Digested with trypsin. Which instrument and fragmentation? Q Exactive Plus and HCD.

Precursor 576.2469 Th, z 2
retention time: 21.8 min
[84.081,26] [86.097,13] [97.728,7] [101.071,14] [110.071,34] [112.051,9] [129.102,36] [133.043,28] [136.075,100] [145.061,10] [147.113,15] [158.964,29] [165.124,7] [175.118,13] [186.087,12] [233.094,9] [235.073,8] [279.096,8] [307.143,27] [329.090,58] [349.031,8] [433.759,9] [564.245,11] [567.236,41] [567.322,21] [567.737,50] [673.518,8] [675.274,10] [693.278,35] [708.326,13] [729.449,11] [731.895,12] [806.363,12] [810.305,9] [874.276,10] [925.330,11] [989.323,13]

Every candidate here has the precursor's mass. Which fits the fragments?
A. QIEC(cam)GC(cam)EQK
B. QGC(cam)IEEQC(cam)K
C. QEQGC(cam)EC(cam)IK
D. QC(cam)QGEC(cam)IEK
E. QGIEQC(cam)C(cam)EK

Option: B; peptide: QGC(cam)IEEQC(cam)K.

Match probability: 0.99
Peak assignments: 147.113 y1, 307.143 y2, 564.245 y4, 693.278 y5, 806.363 y6, 186.087 b2, 129.102 y1-H2O, 675.274 y5-H2O, 329.090 b3-NH3, 101.071 a1, 567.236 precursor-H2O++, 567.737 precursor-NH3++, 84.081 imm(K-NH3), 86.097 imm(L/I), 133.043 imm(C(cam))